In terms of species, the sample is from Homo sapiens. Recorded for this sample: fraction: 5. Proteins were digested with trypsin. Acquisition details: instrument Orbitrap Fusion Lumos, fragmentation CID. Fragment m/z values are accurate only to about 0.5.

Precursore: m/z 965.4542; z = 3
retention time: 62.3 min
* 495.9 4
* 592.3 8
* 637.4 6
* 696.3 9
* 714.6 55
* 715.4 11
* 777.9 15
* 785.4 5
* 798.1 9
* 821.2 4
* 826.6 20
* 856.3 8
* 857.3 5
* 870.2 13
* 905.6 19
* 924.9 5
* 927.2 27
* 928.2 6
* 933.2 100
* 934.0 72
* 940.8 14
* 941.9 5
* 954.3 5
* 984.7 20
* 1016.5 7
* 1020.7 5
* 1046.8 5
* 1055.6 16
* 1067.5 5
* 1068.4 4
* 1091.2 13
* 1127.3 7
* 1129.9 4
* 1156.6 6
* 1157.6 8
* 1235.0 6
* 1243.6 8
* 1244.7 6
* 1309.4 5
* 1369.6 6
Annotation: 495.9: y8 2+ | 637.4: y11 2+ +PGE | 826.6: y15 2+ | 870.2: y16 2+ +S | 905.6: y17 2+ +A | 940.8: y18 2+ +A | 984.7: y19 2+ +S | 1055.6: y21 2+ +AA | 1091.2: y22 2+ +A | 785.4: b10 | 856.3: b11 +A | 1243.6: b16 | 821.2: y16-H3PO4 2+ | 696.3: b9-H2O | 1067.5: b14-H2O | 1369.6: b18-H3PO4 | 714.6: y13 2+ or b9 | 798.1: y14 2+ or y25-H2O 3+ | 933.2: precursor-H3PO4 3+ | 857.3: b11 13C | 1244.7: b16 13C
Leading candidate: (ac)-AASAAAASAAAASAASGS(ph)PGPGEGSAGGEK(tmt)R
Posterior probability: 85%
Chemical formula: C111[13C]4H190N36[15N]O48P; Calculated mass: 2893.3406 Da; Explained intensity: 62%; Bond coverage: 10 of 30; Protein's organism: Homo sapiens; Observed mass: 2893.341 Da